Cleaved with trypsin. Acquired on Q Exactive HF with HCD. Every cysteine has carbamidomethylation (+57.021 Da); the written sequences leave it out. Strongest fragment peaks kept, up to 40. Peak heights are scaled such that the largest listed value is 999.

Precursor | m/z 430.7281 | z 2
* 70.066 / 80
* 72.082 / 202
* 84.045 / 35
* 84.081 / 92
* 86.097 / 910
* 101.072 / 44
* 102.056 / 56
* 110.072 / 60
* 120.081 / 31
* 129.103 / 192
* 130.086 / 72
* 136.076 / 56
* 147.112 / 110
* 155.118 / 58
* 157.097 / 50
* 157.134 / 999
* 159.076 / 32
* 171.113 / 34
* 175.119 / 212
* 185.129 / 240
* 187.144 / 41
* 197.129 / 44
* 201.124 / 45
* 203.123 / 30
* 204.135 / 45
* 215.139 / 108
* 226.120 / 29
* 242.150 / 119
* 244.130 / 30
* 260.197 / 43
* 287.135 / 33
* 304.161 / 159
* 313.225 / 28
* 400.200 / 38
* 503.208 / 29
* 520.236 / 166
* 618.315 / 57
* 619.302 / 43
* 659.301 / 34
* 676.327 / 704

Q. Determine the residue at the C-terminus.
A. It is arginine (R).

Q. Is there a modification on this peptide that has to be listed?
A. No, nothing to report.

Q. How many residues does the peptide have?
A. The peptide is 8 residues long.

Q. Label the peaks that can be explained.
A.
ion	m/z
y1 +R	175.119
y2 +E	304.161
y4 +SE	520.236
y5 +V	619.302
y6 +G	676.327
b2 +AI	185.129
b3 +G	242.150
y2-NH3	287.135
y4-NH3	503.208
y6-NH3	659.301
a2	157.134
internal GV-CO	129.103
internal GV	157.097
internal IG	171.113
internal GVS-H2O	226.120
internal GVS	244.130
immonium V	72.082
immonium E-H2O	84.045
immonium L/I	86.097
immonium E	102.056

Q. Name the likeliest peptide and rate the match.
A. AIGVSEER
Confidence: 0.98

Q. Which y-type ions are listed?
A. y1, y2, y4, y5 and y6.

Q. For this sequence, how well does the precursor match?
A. Referenced to the computed m/z of 430.7272, the error is +2.0 ppm.

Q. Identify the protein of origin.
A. Mitochondrial proton/calcium exchanger protein (letm-1, Q9XVM0, Caenorhabditis elegans), residues 327 to 334.